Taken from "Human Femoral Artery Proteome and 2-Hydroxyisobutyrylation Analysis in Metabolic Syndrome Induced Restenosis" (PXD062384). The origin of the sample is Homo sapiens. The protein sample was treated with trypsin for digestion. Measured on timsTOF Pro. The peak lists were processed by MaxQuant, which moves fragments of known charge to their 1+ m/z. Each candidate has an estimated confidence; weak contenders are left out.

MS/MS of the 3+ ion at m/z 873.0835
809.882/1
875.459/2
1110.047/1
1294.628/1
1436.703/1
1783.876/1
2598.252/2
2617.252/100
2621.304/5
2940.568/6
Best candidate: WDFDNRPHILHGEYIEFIC[+57.0215]R
Confidence in the match: low
Not ruled out: -
Measured neutral mass: 2616.229 Da
Assigned peaks:
- 1294.628: b10
- 1436.703: y11
- 1783.876: y14
- 2617.252: parent